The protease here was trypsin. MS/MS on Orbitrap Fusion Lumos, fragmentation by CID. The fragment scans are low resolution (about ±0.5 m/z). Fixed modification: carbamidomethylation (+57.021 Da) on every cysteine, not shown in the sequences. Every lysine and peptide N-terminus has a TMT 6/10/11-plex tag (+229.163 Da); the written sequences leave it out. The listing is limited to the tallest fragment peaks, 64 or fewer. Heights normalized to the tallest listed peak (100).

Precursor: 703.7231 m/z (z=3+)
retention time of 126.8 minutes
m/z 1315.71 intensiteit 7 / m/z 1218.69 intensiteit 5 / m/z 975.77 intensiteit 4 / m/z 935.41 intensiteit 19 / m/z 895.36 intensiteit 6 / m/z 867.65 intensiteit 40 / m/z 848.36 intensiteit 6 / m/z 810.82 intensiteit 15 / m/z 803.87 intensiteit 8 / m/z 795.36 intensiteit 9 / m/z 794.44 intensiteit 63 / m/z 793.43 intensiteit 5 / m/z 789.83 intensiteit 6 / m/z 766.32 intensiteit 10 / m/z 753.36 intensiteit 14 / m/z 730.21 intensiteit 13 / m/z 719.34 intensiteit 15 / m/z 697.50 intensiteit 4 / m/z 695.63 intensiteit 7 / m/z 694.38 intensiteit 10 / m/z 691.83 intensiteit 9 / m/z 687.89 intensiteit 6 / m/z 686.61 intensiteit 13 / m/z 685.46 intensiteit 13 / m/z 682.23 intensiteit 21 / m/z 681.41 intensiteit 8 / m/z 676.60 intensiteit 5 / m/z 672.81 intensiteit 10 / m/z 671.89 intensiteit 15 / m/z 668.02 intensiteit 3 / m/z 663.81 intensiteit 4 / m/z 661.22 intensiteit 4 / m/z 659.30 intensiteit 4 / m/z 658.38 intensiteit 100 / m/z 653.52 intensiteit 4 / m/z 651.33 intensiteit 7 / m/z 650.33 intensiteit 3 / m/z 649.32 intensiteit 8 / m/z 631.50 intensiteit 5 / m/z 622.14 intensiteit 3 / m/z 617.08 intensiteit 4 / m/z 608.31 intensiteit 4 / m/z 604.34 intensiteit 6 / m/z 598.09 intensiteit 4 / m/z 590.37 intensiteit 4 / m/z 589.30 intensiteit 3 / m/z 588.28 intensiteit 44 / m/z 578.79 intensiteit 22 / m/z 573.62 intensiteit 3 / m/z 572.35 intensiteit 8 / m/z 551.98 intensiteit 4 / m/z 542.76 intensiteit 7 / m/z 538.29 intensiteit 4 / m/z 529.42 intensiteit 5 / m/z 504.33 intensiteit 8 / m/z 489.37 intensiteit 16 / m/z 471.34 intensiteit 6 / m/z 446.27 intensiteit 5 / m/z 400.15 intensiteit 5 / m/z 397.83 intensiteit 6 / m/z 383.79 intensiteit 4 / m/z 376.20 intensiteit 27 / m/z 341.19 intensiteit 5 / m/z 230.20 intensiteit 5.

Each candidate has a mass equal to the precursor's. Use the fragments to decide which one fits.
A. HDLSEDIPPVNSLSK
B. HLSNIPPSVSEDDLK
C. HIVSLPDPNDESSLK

B; HLSNIPPSVSEDDLK. Matched fragment ions of the b and y series: 7 for A, 21 for B and 8 for C.

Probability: 99%
Assignments: y10^2+ at 658.38; b5 at 794.44; b9^2+ at 588.28; b14^2+ at 867.65; y1 at 376.20; b9-H2O^2+ at 578.79; y6 at 935.41; y2 at 489.37; b13^2+ at 810.82; y4 at 719.34; b12^2+ at 753.36; b5 M+1 at 795.36; b4 at 681.41; y10-H2O^2+ at 649.32; y10 at 1315.71; y3 at 604.34; y2-H2O at 471.34; y5 at 848.36; b5^2+ at 397.83; b10^2+ at 631.50; y9 at 1218.69; b4^2+ at 341.19; b6^2+ at 446.27; b8^2+ at 538.29